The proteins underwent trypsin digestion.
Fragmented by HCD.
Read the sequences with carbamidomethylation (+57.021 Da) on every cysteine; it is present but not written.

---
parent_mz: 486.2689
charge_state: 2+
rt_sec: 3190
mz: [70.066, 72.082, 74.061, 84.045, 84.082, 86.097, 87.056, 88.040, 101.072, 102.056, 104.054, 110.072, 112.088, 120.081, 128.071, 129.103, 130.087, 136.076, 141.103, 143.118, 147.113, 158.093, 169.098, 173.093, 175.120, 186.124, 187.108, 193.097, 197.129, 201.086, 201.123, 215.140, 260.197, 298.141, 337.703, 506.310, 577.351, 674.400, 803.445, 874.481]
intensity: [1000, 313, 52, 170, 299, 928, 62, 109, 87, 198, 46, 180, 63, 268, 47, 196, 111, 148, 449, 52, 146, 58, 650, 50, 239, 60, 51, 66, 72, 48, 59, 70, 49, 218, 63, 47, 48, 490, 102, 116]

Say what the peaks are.
| m/z | ion |
|---|---|
| 70.07 | Imm-P |
| 84.05 | Imm-E-18 |
| 86.10 | Imm-L/I |
| 102.06 | Imm-E |
| 112.09 | Imm-R-17 |
| 120.08 | Imm-F |
| 141.10 | a2 |
| 158.09 | y1-17 |
| 169.10 | b2 |
| 173.09 | internal AE-28 |
| 175.12 | y1 |
| 201.09 | internal AE |
| 298.14 | b3 |
| 337.70 | y6^2 |
| 506.31 | y4 |
| 577.35 | y5 |
| 674.40 | y6 |
| 803.45 | y7 |
| 874.48 | y8 |

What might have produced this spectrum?
PAEPAFLAR
Estimated probability: 99%